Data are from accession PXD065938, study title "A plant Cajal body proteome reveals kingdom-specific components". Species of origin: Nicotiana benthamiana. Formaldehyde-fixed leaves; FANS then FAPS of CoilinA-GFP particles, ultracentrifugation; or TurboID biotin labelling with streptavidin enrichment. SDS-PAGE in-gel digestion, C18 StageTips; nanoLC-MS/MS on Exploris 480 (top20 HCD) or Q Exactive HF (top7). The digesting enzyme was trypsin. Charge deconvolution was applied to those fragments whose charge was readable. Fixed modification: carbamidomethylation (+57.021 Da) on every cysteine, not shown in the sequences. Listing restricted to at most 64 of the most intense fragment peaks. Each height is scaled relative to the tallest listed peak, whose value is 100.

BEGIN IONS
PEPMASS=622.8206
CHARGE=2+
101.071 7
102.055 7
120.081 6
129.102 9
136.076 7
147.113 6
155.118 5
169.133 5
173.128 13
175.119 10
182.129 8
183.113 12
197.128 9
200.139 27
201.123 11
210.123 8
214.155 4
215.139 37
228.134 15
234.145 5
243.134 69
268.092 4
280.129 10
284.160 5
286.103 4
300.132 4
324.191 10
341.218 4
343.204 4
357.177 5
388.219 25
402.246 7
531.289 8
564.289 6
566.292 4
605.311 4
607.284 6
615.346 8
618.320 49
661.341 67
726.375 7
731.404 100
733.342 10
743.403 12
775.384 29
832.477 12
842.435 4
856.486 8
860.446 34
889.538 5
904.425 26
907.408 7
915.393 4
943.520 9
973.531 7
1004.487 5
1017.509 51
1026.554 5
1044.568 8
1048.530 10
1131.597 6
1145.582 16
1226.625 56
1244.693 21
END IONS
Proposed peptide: QVLENPGGFGAR
Confidence in the match: almost certain, 99%
Formula: C54H85N17O17
Calculated mass: 1243.6309 Da
Share of listed intensity explained: 29%
Bonds covered: 6 of 11
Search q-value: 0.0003
Residues the ladder does not order: Q1-V2, G7-A11
Ion assignments: 661.341 y7, 1017.509 y10, 775.384 y8, 200.139 a2, 904.425 y9, 228.134 b2, 175.119 y1, 324.191 b3-NH3, 210.123 b2-H2O, 101.071 a1, 102.055 E immonium, 564.289 y6, 120.081 F immonium, 357.177 int(LEN), 566.292 b5-H2O, 341.218 b3